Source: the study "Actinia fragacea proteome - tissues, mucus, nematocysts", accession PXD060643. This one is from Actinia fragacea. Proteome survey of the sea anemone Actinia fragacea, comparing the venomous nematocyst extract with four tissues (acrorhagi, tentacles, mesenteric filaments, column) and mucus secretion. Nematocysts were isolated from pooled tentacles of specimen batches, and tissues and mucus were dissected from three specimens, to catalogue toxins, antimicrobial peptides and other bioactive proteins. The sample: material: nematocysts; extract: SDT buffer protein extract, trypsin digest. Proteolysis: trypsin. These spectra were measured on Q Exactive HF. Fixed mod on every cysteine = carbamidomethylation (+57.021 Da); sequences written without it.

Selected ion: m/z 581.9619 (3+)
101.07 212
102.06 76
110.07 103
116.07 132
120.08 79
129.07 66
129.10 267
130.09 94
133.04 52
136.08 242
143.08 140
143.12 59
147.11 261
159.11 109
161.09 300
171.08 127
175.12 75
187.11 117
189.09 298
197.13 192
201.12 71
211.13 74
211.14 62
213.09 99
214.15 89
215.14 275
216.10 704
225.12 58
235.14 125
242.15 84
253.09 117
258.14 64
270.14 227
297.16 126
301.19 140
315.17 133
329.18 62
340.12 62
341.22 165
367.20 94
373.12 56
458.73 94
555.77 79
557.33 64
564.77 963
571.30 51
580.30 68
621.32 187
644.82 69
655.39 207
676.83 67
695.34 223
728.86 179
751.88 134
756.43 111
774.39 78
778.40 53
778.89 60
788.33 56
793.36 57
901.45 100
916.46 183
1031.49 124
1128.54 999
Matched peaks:
  147.11 y1 +K
  341.22 y3 +PP
  655.39 y6 +GTR
  756.43 y7 +T
  916.46 y8 +C
  458.73 y8++
  1031.49 y9 +D
  1128.54 y10 +P
  564.77 y10++
  621.32 y11++ +I
  728.86 y13++ +SQ
  778.40 y14++ +V
  189.09 b2 +TS
  129.10 y1-H2O
  130.09 y1-NH3
  555.77 y10-H2O++
  676.83 y12-NH3++
  171.08 b2-H2O
  270.14 b3-H2O
  161.09 a2
  159.11 int. SV-CO
  187.11 int. SV
  211.14 int. IP
  213.09 int. PD
  214.15 int. QI-CO
  216.10 int. SQ
  242.15 int. QI
  297.16 int. VSQ-H2O
  315.17 int. VSQ
  329.18 int. SQI
  373.12 int. PDC
  101.07 immonium Q
  133.04 immonium C(cam)
  778.89 y14++ iso1
Top candidate: TSVSQIPDCTGTRPPK (near certain)
Chemical formula: C72H122N22O26S; Calculated mass: 1742.8621 Da; Share of listed intensity explained: 69%; Backbone bonds with an ion: 10 of 15